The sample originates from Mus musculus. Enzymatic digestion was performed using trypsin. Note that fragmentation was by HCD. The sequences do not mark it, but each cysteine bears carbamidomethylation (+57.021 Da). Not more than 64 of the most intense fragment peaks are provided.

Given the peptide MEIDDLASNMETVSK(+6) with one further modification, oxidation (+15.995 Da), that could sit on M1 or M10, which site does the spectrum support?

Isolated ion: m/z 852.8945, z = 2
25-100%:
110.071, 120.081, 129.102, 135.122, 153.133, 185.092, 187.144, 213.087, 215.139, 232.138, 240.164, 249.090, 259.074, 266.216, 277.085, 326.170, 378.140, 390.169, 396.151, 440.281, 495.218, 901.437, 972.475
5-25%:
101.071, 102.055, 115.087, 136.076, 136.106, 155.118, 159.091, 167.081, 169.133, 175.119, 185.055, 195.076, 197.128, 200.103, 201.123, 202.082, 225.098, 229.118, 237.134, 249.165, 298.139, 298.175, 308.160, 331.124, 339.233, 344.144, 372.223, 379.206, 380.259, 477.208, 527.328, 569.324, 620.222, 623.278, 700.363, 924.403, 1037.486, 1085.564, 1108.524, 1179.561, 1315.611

For b2 at 277.085, b3 at 390.169 and y9 at 972.475, M1 gives a match and placement on M10 gives none. The location is M1: M(ox)EIDDLASNMETVSK(+6).

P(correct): 99%
Peak annotations: E immonium at 102.06, y1-18 at 135.12, y1-17 at 136.11, y1 at 153.13, b2-64 at 213.09, y2 at 240.16, a2 at 249.09, b2-18 at 259.07, b2 at 277.09, b3-64 at 326.17, y3 at 339.23, internal IDD at 344.14, b3 at 390.17, y4 at 440.28, y5 at 569.32, b5 at 620.22, y6 at 700.36, y8 at 901.44, y9 at 972.48, y10 at 1085.56, y12 at 1315.61